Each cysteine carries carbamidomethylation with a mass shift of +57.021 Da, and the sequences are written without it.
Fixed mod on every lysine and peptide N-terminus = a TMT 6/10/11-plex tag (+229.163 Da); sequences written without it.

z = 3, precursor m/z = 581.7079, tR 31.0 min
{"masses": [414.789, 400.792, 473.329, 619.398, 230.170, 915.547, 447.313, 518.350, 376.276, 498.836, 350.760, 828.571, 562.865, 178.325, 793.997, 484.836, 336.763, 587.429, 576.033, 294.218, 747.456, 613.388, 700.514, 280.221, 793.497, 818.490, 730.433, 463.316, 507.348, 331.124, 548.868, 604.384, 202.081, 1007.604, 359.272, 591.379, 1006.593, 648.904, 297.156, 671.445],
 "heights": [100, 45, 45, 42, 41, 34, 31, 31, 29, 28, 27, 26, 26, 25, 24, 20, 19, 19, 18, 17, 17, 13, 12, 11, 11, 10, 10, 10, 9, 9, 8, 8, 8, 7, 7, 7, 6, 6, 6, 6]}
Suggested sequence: KLQPAQTAAK
Confidence: high, 99%
Next best: nothing close
Modifications: only the fixed ones
Calculated mass: 1742.1023 Da
Intensity explained: 68%
Bonds covered: 9 of 9
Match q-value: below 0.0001
Neutral mass: 1742.102 Da
Residues whose order the peaks leave open: none
Peak labels: 376.276 y(1)+, 447.313 y(2)+, 518.350 y(3)+, 619.398 y(4)+, 747.456 y(5)+, 818.490 y(6)+, 915.547 y(7)+, 587.429 b(1)+, 294.218 b(1)++, 700.514 b(2)+, 350.760 b(2)++, 828.571 b(3)+, 414.789 b(3)++, 463.316 b(4)++, 498.836 b(5)++, 562.865 b(6)++, 613.388 b(7)++, 648.904 b(8)++, 730.433 y(5)-NH3+, 604.384 b(7)-H2O++, 576.033 precursor-NH3+++, 297.156 internal QPA, 230.170 tag ion

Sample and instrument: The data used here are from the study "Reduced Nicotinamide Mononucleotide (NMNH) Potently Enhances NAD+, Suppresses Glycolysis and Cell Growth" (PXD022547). The material is from Homo sapiens. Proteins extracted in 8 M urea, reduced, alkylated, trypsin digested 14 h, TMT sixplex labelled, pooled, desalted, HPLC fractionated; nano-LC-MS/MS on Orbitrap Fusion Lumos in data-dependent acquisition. The sample: material: cultured cells. Cleaved with trypsin. Instrument: Orbitrap Fusion Lumos; fragmentation: HCD.